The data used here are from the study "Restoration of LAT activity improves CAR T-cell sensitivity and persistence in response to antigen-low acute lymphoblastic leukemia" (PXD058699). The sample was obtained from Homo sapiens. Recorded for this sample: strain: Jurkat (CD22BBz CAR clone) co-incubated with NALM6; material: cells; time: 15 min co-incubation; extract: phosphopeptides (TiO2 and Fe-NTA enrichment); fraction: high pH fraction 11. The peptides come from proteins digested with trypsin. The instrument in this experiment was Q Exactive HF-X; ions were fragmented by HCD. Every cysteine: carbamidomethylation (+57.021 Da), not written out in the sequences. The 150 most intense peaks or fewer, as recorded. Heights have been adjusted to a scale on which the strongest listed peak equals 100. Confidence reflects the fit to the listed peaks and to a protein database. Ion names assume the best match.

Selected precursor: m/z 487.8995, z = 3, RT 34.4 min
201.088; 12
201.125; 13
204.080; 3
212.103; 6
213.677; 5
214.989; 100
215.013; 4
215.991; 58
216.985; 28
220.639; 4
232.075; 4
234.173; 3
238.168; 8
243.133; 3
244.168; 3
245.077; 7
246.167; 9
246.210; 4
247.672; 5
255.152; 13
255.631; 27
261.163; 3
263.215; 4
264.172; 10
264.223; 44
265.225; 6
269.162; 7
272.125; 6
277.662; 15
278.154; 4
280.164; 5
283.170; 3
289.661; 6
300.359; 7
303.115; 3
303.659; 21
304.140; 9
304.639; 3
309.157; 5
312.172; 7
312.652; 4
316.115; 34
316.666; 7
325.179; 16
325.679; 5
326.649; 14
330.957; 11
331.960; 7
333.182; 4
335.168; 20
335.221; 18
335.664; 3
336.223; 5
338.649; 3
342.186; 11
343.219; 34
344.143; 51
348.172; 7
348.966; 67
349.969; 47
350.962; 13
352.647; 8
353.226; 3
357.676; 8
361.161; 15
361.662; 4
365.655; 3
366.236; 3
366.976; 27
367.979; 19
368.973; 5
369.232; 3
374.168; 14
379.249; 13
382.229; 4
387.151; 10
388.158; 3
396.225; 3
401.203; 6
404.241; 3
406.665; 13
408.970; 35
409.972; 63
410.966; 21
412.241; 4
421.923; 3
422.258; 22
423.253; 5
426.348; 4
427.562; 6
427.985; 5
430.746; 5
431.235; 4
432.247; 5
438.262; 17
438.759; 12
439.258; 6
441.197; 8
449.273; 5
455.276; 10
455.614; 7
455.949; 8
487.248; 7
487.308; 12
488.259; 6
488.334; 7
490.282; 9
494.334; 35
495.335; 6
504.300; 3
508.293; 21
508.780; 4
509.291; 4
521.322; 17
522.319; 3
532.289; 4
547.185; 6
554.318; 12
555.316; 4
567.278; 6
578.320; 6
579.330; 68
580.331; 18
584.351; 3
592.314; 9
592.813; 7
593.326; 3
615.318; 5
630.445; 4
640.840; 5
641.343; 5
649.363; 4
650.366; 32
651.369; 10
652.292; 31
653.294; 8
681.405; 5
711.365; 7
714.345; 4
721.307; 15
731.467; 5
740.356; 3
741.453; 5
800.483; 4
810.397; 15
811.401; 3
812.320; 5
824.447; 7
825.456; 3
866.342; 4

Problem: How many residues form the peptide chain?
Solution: Length: 12 residues.

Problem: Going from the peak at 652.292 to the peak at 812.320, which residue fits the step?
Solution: It works out to 160.028, which fits cysteine (C) with carbamidomethylation (residue mass 160.031).

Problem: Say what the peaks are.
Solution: b4-H3PO4²⁺ = 220.639; b2-H3PO4 = 246.167; y2-H2O = 246.210; y2 = 264.223; y2+i = 265.225; int AAE = 272.125; b5-H3PO4²⁺ = 277.662; int CAA = 303.115; int PPN = 309.157; int AED = 316.115; b5²⁺ = 326.649; b3-H3PO4 = 343.219; b2 = 344.143; b6-H3PO4²⁺ = 357.676; y3 = 379.249; int AAED = 387.151; int AAED+i = 388.158; b6²⁺ = 406.665; b3 = 441.197; y4-H2O = 490.282; y4 = 508.293; b5-H3PO4 = 554.318; b5-H3PO4+i = 555.316; y5 = 579.330; y5+i = 580.331; y6 = 650.366; y6+i = 651.369; b5 = 652.292; b5+i = 653.294; b6-H3PO4 = 714.345; y7 = 810.397; y7+i = 811.401; b6 = 812.320

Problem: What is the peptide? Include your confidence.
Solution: R[Label:13C(6)]T[Phospho]PPNCAAEDIK[Label:2H(4)]
Confidence in the match: near certain
Lower-ranked matches: none

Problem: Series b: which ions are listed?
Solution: b2, b3, b5 and b6.

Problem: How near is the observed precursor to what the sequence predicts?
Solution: The theoretical m/z is 487.8982, which gives an error of +2.6 ppm.

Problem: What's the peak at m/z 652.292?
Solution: The peak at m/z 652.292 is b5: the first 5 residues (RTPPN), charge 1+.

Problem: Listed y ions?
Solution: y2, y3, y4, y5, y6 and y7.